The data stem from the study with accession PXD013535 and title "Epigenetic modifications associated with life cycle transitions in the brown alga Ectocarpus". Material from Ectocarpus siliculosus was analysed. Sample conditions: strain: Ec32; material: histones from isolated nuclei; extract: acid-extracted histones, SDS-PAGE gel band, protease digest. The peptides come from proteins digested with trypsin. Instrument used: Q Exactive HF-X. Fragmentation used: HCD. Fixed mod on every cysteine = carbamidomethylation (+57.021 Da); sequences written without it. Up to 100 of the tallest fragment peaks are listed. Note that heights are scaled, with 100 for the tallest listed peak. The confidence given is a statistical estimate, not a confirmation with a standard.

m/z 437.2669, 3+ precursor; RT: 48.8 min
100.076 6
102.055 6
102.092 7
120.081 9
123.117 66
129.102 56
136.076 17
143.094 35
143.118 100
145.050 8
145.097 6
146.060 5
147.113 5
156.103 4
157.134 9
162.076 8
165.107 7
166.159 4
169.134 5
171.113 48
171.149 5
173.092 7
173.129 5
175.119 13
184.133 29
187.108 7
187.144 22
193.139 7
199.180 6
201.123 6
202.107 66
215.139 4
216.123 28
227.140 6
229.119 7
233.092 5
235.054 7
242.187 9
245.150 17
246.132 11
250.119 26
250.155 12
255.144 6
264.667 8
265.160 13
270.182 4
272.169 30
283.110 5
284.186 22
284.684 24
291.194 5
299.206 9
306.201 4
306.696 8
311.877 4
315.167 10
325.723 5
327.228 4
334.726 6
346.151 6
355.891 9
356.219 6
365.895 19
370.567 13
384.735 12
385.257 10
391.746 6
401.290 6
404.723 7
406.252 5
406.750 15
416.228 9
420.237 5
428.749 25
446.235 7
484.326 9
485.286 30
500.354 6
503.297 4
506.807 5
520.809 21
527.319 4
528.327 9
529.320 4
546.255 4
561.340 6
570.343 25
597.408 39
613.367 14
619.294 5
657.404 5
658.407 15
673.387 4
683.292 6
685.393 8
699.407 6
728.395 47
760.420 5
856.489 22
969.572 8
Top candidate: AVVALKDEVLPR - 99%
Modified residues: none
Chemical formula: C59H104N16O17
Precursor error: +1.8 ppm
Explained intensity: 32%
Bond coverage: 10 of 11
Protein: Uncharacterized protein (Esi_0024_0181, D8LJB3)
Residues: 294-305
Species: Ectocarpus siliculosus
Measured neutral mass: 1308.779 Da
Order not shown by the fragments: A1-V2
Ions assigned: 175.12 -> y1 +R; 272.17 -> y2 +P; 385.26 -> y3 +L; 484.33 -> y4 +V; 613.37 -> y5 +E; 728.40 -> y6 +D; 856.49 -> y7 +K; 428.75 -> y7²⁺; 969.57 -> y8 +L; 485.29 -> y8²⁺; 520.81 -> y9²⁺ +A; 570.34 -> y10²⁺ +V; 171.11 -> b2 +AV; 270.18 -> b3 +V; 255.14 -> y2-NH3; 420.24 -> y7-NH3²⁺; 561.34 -> y10-H2O²⁺; 143.12 -> a2; 242.19 -> a3; 102.06 -> E immonium